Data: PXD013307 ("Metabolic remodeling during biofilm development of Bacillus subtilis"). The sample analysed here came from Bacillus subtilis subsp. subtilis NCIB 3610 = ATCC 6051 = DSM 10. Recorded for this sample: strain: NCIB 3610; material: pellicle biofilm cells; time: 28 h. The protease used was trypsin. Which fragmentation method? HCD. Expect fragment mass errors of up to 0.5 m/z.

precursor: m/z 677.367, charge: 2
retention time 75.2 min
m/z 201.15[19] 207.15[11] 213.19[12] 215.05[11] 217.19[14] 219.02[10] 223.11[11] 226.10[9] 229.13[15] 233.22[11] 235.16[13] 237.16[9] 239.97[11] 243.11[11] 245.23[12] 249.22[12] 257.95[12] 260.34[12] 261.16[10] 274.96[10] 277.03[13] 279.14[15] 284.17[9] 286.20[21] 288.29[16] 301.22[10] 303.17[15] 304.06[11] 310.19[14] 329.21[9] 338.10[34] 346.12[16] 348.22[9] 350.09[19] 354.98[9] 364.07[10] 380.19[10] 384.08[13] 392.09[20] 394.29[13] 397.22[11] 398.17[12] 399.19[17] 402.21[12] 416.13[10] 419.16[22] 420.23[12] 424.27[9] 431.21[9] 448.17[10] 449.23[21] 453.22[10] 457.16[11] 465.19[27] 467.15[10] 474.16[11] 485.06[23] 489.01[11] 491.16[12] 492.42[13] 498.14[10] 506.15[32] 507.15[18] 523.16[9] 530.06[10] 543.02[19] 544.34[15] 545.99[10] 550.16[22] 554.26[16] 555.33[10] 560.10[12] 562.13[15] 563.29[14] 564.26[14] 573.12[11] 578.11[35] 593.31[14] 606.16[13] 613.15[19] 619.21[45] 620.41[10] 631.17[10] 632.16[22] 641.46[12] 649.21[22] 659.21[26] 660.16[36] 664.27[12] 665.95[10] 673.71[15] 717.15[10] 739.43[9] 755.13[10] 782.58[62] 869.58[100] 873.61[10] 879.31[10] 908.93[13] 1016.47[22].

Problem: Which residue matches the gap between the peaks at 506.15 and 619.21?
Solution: Peak-to-peak difference 113.06; matches leucine or isoleucine (L/I), residue mass 113.08.

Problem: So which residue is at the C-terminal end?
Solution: It is arginine (R).

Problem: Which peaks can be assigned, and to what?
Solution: 288.29 y(2), 419.16 y(3), 506.15 y(4), 619.21 y(5), 782.58 y(6), 869.58 y(7), 1016.47 y(8), 338.10 b(3), 485.06 b(4), 467.15 b(4)-H2O, 554.26 b(5)-H2O, 457.16 a(4), 310.19 a(3) or y(5)(2+)

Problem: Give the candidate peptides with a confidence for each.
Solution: (-17.03)-QLLFSYISMIR
Conf.: almost certain, 99%